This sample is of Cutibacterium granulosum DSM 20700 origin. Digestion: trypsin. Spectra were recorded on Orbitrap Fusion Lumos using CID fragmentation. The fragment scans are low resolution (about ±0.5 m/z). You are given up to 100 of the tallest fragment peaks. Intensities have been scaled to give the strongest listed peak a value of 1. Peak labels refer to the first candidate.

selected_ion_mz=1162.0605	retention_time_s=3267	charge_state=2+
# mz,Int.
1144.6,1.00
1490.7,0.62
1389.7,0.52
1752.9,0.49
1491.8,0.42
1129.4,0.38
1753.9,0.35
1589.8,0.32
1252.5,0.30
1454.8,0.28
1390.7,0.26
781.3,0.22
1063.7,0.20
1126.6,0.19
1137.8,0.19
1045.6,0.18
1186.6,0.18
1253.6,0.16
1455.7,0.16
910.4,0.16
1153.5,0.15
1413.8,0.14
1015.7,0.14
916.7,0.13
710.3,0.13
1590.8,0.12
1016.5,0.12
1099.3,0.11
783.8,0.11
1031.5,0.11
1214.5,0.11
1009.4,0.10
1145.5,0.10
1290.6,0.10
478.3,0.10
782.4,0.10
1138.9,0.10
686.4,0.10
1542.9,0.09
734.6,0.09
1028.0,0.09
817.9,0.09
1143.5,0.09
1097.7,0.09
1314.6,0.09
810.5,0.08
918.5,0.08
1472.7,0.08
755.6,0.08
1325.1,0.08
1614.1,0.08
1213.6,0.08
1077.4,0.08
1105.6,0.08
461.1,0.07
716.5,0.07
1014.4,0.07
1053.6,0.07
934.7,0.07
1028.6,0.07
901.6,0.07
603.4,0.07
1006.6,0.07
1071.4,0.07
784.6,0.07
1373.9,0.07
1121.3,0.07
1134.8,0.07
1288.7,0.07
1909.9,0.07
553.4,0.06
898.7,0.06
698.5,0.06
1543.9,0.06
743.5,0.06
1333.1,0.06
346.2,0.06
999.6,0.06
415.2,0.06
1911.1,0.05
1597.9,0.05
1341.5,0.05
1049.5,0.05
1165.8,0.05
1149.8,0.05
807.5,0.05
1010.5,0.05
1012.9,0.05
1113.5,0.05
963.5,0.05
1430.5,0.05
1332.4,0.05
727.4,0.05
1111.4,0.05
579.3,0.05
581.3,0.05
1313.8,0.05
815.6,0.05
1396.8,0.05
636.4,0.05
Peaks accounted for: 478.3 -> y4 | 553.4 -> b6-18 | 579.3 -> y5 | 686.4 -> y12-18^2+ | 710.3 -> y6 | 716.5 -> b7-18 | 734.6 -> b7 | 781.3 -> y7 | 782.4 -> y7 isotope | 815.6 -> b8-18 | 910.4 -> y8 | 916.7 -> b9-18 | 934.7 -> b9 | 1009.4 -> y9 | 1010.5 -> y9 isotope | 1053.6 -> b10-18 | 1105.6 -> y20^2+ | 1137.8 -> y10 | 1138.9 -> y10 isotope | 1186.6 -> b11 | 1252.5 -> y11 | 1253.6 -> y11 isotope | 1314.6 -> b12 | 1389.7 -> y12 | 1390.7 -> y12 isotope | 1396.8 -> b13-17 | 1413.8 -> b13 | 1472.7 -> y13-18 | 1490.7 -> y13 | 1491.8 -> y13 isotope | 1542.9 -> b14 | 1543.9 -> b14 isotope | 1589.8 -> y14 | 1590.8 -> y14 isotope | 1614.1 -> b15 | 1752.9 -> y15 | 1753.9 -> y15 isotope
Plausible peptides:
- LGVTTVYVTHDQVEAMTMGDR | firm, 99%
Modifications: none | Formula: C98H159N27O34S2 | Monoisotopic mass: 2322.0984 Da | Precursor error: +3.5 ppm | Matched intensity: 49% | Backbone bonds with an ion: 13 of 20 | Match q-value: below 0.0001 | Precursor neutral mass: 2322.106 Da